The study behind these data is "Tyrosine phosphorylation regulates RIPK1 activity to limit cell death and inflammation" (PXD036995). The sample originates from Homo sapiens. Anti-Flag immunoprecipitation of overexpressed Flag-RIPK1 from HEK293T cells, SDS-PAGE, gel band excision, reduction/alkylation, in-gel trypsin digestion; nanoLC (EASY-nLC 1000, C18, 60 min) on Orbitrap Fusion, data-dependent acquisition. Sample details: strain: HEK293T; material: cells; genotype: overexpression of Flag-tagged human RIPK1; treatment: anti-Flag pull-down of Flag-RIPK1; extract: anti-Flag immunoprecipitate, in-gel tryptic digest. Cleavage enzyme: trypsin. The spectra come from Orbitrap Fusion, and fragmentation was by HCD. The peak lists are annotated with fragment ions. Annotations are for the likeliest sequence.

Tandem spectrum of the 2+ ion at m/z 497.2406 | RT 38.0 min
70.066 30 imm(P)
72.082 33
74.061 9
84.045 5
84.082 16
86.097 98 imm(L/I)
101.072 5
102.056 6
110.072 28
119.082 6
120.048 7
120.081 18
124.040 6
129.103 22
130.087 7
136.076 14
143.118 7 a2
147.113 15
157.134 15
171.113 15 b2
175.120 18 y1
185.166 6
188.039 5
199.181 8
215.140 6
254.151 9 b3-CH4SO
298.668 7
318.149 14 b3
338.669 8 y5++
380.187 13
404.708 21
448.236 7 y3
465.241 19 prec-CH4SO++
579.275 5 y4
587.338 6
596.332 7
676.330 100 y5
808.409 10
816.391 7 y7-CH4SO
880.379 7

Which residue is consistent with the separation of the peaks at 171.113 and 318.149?
Observed 147.036, residue mass 147.035, matched to methionine (M) with oxidation.

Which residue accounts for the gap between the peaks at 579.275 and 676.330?
Measured gap 97.055 versus residue mass 97.053: a match to proline (P).

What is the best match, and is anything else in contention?
LGM[Oxidation]PMC[Carbamidomethyl]LR [very high]